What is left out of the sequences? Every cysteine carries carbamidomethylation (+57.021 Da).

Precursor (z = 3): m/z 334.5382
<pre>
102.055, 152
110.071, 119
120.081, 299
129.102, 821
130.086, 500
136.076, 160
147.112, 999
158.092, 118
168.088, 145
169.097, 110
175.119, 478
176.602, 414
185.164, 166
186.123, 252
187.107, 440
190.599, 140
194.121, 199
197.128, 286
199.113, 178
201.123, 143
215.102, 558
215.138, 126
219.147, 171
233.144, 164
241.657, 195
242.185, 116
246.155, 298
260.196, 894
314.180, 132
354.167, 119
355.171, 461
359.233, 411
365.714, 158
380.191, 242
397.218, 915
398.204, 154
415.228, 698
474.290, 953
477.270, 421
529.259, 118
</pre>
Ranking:
- KGQTLDVLK, 99%
Modified residues: none | Calculated mass: 1000.5917 Da | Mass error: +1.1 ppm | Backbone bonds with an ion: 6 of 8 | Species: Marchantia polymorpha | Precursor neutral mass: 1000.593 Da
Marked peaks: 129.102: y1-H2O | 130.086: y1-NH3 | 147.112: y1 | 169.097: b2-NH3 | 186.123: b2 | 187.107: DV-CO internal | 197.128: TL-H2O internal | 199.113: b4-H2O^2 | 215.102: DV internal | 215.138: TL internal | 242.185: y2-H2O | 260.196: y2 | 314.180: b3 | 397.218: b4-H2O | 398.204: b4-NH3 | 415.228: b4 | 474.290: y4

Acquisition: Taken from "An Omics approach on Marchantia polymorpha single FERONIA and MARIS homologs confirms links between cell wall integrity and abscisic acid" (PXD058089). The sample analysed here came from Marchantia polymorpha. Recorded for this sample: run type: fraction series; material: thallus with rhizoids; pooled conditions: Tak-1, Tak-2, Mpfer-1, Mpmri-1; extract: strong cation exchange fractionation; fraction: SCX fraction 8. Peptides were generated by digestion with trypsin. Acquired on Q Exactive Plus with HCD.